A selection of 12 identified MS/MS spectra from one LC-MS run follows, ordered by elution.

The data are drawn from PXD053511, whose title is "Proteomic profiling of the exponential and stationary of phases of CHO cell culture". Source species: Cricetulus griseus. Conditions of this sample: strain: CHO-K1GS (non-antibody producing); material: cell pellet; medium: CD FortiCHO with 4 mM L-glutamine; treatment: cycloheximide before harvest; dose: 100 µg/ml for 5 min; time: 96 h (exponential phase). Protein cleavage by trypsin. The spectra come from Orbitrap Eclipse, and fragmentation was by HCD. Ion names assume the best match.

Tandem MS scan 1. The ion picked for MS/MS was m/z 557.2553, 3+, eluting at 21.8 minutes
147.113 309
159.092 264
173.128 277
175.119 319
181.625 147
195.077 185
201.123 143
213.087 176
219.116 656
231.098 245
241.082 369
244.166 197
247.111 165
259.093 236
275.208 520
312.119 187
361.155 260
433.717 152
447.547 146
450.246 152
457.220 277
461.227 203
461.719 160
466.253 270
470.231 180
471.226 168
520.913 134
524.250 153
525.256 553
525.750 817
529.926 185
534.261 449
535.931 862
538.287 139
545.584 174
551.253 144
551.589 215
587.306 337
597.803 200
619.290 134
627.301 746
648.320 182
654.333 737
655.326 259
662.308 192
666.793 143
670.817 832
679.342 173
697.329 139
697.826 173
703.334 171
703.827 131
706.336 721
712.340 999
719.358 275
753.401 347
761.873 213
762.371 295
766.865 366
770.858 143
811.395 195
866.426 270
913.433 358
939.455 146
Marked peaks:
175.12 y1
450.25 y3
587.31 y4
811.40 y6
939.46 y7
470.23 y7 2+
534.26 y8 2+
627.30 y9 2+
670.82 y10 2+
447.55 y10 3+
706.34 y11 2+
471.23 y11 3+
770.86 y12 2+
259.09 b2
461.23 y7-H2O 2+
461.72 y7-NH3 2+
525.26 y8-H2O 2+
525.75 y8-NH3 2+
662.31 y10-NH3 2+
697.33 y11-H2O 2+
697.83 y11-NH3 2+
241.08 b2-H2O
312.12 b3-H2O
231.10 a2
551.25 p-H2O 3+
159.09 immonium W
551.59 p-H2O 3+ M+1
Sequence: EEASWQQSHHQFR (prob. 99%)
Error: +2.8 ppm | Share of listed intensity explained: 44%

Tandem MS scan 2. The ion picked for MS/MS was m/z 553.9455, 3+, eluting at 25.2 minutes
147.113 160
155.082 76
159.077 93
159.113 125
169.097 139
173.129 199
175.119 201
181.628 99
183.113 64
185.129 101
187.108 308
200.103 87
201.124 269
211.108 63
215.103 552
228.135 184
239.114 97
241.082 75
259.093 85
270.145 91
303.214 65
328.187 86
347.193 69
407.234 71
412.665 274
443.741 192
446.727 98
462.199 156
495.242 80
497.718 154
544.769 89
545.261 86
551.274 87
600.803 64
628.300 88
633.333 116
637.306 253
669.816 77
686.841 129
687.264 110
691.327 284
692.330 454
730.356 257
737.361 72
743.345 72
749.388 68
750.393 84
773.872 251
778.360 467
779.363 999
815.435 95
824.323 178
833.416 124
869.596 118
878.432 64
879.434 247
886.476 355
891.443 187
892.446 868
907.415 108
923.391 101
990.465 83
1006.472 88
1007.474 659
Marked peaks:
147.11 y1
303.21 y2
633.33 y5
886.48 y8
443.74 y8 2+
637.31 y11 2+
686.84 y12 2+
730.36 y13 2+
773.87 y14 2+
201.12 b2
628.30 y11-H2O 2+
183.11 b2-H2O
270.15 b3-H2O
173.13 a2
Sequence: LSSVEEEPGVSQDRK (prob. 99%)
Error: +2.1 ppm | Share of listed intensity explained: 21%
Looks chimeric with: VDLSSEQAEK, charge 2, m/z 553.27; its peaks: b2 215.10, b3 328.19, y3 347.19, y6 691.33, y7 778.36, y8 891.44, y9 1006.47

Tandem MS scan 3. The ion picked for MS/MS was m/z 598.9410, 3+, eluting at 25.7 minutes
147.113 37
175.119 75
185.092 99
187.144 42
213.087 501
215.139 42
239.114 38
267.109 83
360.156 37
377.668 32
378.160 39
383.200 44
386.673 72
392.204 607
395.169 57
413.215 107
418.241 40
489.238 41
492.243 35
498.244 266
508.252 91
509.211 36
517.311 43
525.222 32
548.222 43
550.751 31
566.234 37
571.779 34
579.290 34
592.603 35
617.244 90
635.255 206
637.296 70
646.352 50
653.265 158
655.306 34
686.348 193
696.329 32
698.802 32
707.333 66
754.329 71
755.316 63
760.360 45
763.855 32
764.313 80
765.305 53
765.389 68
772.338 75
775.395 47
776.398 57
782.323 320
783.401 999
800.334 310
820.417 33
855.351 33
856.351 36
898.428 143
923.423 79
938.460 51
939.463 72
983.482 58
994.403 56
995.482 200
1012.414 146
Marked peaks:
147.11 y1
413.22 y3
686.35 y6
783.40 y7
392.20 y7 2+
898.43 y8
995.48 y9
498.24 y9 2+
571.78 y10 2+
395.17 b3
509.21 b4
566.23 b5
653.27 b6
800.33 b7
1012.41 b9
765.39 y7-H2O
383.20 y7-H2O 2+
489.24 y9-H2O 2+
548.22 b5-H2O
635.26 b6-H2O
782.32 b7-H2O
994.40 b9-H2O
772.34 a7
185.09 PS internal
213.09 PD internal
360.16 FPD internal
637.30 PSSVHE internal
Sequence: EQHNGSFPDPSSVHEK (prob. 99%)
Error: +2.4 ppm | Share of listed intensity explained: 72%
Looks chimeric with: HELQANC[Carbamidomethyl]YEEVKDR, charge 3, m/z 597.61; its peaks: y1 175.12, b2 267.11, y3 418.24, b4 508.25, y4 517.31, b5 579.29, y5 646.35, y6 775.40, y7 938.46

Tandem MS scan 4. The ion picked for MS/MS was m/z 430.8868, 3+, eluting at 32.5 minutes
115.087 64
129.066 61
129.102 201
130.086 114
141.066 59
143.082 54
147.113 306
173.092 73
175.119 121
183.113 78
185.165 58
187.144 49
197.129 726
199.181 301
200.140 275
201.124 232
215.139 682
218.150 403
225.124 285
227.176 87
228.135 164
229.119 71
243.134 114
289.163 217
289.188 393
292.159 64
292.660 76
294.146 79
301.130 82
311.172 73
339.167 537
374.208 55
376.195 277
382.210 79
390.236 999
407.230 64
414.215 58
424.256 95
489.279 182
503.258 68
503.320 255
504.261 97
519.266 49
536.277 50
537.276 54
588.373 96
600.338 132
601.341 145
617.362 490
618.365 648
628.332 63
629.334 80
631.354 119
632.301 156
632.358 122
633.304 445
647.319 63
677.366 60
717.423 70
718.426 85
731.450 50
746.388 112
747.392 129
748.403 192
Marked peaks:
175.12 y1
289.16 y2
376.20 y3
489.28 y4
301.13 b2
414.22 b3
629.33 y6-H2O
Sequence: YHLTESALSNR (prob. 90%)
Error: +1.7 ppm | Share of listed intensity explained: 9%
Looks chimeric with: ELNITAAK, charge 2, m/z 430.25; its peaks: y1 147.11, y2 218.15, b2 243.13, y3 289.19, y4 390.24, y5 503.32, y6 617.36

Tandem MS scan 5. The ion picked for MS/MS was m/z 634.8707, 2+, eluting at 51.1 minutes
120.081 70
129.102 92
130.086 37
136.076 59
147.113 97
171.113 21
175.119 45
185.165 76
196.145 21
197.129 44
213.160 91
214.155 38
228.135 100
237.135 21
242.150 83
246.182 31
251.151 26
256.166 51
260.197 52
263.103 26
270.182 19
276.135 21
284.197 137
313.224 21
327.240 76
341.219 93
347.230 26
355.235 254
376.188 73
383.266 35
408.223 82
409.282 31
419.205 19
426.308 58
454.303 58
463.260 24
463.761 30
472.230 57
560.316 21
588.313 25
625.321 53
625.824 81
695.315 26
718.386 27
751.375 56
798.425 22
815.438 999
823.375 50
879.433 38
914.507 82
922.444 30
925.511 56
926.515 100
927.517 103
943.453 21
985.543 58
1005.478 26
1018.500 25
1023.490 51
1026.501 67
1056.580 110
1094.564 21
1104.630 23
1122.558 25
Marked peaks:
175.12 y1
560.32 y5
718.39 y7
815.44 y8
408.22 y8 2+
914.51 y9
985.54 y10
1056.58 y11
213.16 b2
284.20 b3
355.24 b4
454.30 b5
185.17 a2
327.24 a4
426.31 a5
171.11 AV internal
197.13 VP internal
214.16 LQ-CO internal
242.15 LQ internal
256.17 LAA internal
Sequence: VLAAVPSAGSLQR (prob. 99%)
Error: +1.6 ppm | Share of listed intensity explained: 55%

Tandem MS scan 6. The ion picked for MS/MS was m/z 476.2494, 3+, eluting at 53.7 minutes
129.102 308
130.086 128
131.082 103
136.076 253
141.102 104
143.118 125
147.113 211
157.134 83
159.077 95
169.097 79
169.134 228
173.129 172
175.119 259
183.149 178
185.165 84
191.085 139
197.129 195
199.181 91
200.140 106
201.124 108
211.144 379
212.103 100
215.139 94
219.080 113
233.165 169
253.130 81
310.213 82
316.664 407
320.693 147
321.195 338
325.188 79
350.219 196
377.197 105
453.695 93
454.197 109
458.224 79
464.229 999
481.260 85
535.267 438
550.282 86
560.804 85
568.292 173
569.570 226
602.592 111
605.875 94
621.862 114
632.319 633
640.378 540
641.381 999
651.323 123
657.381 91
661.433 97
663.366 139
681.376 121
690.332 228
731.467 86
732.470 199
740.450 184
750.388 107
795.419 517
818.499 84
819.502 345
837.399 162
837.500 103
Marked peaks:
175.12 y1
377.20 y3
464.23 y4
535.27 y5
632.32 y6
316.66 y6 2+
350.22 b3
481.26 b4
568.29 b5
681.38 b6
795.42 b7
550.28 b5-H2O
663.37 b6-H2O
185.17 a2
325.19 LNP internal
Sequence: VLHMSLNPASMAR (prob. 99%)
Error: +3.0 ppm | Share of listed intensity explained: 34%

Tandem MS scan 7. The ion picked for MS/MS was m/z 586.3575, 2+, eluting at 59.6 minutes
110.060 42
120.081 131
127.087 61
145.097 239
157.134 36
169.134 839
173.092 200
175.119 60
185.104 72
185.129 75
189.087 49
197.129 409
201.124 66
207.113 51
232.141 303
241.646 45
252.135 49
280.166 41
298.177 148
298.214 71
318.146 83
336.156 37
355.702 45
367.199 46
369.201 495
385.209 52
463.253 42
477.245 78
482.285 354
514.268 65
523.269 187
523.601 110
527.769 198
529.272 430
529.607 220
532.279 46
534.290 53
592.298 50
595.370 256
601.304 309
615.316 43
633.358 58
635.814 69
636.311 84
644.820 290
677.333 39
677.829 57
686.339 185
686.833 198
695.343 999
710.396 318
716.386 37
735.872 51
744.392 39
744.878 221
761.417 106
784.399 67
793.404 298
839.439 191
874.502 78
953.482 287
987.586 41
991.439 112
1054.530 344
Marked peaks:
463.25 y4
534.29 y5
633.36 y6
761.42 y7
874.50 y8
987.59 y9
185.13 b2
298.21 b3
744.39 y7-NH3
157.13 a2
Sequence: LALLQVASTQK (prob. 90%)
Error: +2.7 ppm | Share of listed intensity explained: 6%
Looks chimeric with: ATPVTSFTNEDLLHGR, charge 3, m/z 586.63; its peaks: b2 173.09, y1 175.12, y2 232.14, y3 369.20, y4 482.29, y5 595.37, y6 710.40, y7 839.44, y8 953.48, y9 1054.53

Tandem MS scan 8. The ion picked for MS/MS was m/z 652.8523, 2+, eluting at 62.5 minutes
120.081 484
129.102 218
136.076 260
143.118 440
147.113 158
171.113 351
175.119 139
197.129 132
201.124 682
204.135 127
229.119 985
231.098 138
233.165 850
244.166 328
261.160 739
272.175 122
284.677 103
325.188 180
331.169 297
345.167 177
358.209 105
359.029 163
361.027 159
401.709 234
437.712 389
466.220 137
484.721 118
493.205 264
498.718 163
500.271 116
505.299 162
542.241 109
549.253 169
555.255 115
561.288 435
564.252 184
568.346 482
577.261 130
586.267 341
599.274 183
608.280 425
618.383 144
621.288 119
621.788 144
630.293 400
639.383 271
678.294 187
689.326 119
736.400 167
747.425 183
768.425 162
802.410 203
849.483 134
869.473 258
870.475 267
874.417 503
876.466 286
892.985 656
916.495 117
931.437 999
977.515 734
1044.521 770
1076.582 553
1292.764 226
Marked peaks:
147.11 y1
204.14 y2
505.30 y5
618.38 y6
747.43 y7
876.47 y8
977.52 y9
1076.58 y10
229.12 b2
129.10 y1-H2O
201.12 a2
Sequence: VEVTEELSTLGK (prob. 99%)
Error: +2.2 ppm | Share of listed intensity explained: 22%
Looks chimeric with: VAPEEHPVLLTEAPLNPK, charge 3, m/z 652.03; its peaks: b2 171.11, y2 244.17, y3 358.21, y5 568.35, y6 639.38, y7 768.43, y8 869.47

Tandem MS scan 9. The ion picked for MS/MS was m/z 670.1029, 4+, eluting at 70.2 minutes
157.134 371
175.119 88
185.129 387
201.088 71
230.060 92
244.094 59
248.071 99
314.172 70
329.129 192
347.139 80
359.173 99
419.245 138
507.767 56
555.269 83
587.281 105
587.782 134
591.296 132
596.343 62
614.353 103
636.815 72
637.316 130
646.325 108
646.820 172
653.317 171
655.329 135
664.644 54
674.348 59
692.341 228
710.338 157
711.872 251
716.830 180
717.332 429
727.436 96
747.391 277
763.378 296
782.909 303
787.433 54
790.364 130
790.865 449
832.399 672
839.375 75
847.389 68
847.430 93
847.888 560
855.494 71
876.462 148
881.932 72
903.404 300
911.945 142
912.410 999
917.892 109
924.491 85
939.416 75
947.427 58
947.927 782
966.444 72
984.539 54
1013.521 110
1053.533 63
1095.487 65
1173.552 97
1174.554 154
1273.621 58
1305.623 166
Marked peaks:
175.12 y1
674.35 y5
787.43 y6
924.49 y7
1053.53 y8
591.30 y9 2+
655.33 y10 2+
711.87 y11 2+
747.39 y12 2+
782.91 y13 2+
847.43 y14 2+
911.95 y15 2+
614.35 b6
727.44 b7
855.49 b8
984.54 b9
646.33 y10-H2O 2+
646.82 y10-NH3 2+
596.34 b6-H2O
419.25 b8-H2O 2+
Sequence: AKLEATLQEEAAIQQEHLEELQR (prob. 98%)
Error: +4.0 ppm | Share of listed intensity explained: 22%
Looks chimeric with: LAENFC[Carbamidomethyl]VC[Carbamidomethyl]HLATGDMLR, charge 3, m/z 669.65; its peaks: b2 185.13, b3 314.17, y6 692.34, y7 763.38, y8 876.46, y9 1013.52, y10 1173.55

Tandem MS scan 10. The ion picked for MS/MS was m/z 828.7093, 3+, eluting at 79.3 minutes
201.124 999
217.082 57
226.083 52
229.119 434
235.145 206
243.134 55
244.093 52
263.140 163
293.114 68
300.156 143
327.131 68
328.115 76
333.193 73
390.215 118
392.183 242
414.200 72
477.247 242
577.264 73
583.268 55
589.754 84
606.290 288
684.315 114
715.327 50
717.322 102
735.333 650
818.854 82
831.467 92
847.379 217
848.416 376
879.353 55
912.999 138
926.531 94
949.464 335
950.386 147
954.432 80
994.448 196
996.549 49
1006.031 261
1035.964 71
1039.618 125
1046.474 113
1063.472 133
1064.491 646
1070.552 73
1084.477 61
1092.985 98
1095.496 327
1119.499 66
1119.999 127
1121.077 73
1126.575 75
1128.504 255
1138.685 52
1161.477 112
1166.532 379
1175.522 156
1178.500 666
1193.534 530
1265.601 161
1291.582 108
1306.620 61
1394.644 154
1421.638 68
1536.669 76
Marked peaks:
333.19 y2
390.22 y3
477.25 y4
606.29 y5
735.33 y6
848.42 y7
949.46 y8
1064.49 y9
1193.53 y10
1306.62 y11
1421.64 y12
1536.67 y13
954.43 y16 2+
1035.96 y17 2+
1092.99 y18 2+
1128.50 y19 2+
229.12 b2
300.16 b3
414.20 b4
577.26 b5
1063.47 b9
1178.50 b10
589.75 b10 2+
1291.58 b11
818.85 b14 2+
717.32 y6-H2O
1046.47 y9-H2O
1175.52 y10-H2O
1084.48 y18-NH3 2+
1119.50 y19-H2O 2+
1120.00 y19-NH3 2+
1161.48 b10-NH3
201.12 a2
217.08 DT internal
243.13 IE internal
Sequence: DIANYNKEDDIEDTLEESGWK (prob. 99%)
Error: +3.4 ppm | Share of listed intensity explained: 67% | Protein match: Transmembrane 9 superfamily member (Tm9sf4, A0A9J7G615)

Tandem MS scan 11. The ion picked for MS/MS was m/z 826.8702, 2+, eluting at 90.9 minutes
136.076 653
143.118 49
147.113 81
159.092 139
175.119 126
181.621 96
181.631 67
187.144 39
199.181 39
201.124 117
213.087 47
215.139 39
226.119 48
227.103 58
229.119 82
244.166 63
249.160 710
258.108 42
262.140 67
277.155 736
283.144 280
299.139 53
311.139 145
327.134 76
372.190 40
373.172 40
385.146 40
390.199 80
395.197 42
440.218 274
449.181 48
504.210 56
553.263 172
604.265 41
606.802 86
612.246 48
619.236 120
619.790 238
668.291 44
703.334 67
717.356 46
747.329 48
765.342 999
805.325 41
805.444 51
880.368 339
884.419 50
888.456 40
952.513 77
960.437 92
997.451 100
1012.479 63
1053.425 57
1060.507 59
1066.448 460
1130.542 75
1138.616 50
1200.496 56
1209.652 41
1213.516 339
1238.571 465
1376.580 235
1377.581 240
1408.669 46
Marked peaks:
147.11 y1
262.14 y2
390.20 y3
553.26 y4
668.29 y5
765.34 y6
880.37 y7
1066.45 y8
1213.52 y9
1376.58 y10
277.16 b2
440.22 b3
372.19 y3-H2O
373.17 y3-NH3
747.33 y6-H2O
249.16 a2
213.09 DP internal
283.14 YF-CO internal
299.14 YY-CO internal
311.14 YF internal
327.13 YY internal
449.18 FWD internal
504.21 PDYQ internal
612.25 YFWD internal
619.24 PDYQD internal
136.08 immonium Y
159.09 immonium W
1377.58 y10 M+1
Sequence: LYYFWDPDYQDK (prob. 99%)
Error: +3.9 ppm | Share of listed intensity explained: 70% | Protein match: single-stranded DNA cytosine deaminase (Apobec3b, G3I2J2)

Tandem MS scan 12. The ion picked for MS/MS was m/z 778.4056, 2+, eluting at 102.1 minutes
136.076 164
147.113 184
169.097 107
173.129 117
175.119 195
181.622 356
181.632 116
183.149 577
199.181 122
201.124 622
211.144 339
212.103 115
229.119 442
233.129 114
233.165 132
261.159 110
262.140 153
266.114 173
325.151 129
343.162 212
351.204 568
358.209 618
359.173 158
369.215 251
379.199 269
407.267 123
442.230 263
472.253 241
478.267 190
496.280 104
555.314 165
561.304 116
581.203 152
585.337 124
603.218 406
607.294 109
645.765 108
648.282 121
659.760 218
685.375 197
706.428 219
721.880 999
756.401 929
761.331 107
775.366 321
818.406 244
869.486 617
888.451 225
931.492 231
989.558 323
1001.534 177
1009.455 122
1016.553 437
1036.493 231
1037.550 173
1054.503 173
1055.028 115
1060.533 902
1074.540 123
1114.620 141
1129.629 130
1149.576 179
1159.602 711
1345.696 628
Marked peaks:
147.11 y1
262.14 y2
561.30 y4
818.41 y6
931.49 y7
1060.53 y8
1159.60 y9
685.38 y11 2+
496.28 b5
266.11 b3-H2O
379.20 b4-H2O
478.27 b5-H2O
Sequence: EGPIVELEQWIDK (prob. 99%)
Error: +2.4 ppm | Share of listed intensity explained: 20% | Protein match: Corrinoid adenosyltransferase MMAB (Mmab, A0A9J7FZ58)
Looks chimeric with: LPPVLANLMGSMGAGK, charge 2, m/z 778.42; its peaks: b2 211.14, b4 407.27, y11 1036.49, y12 1149.58, y14 1345.70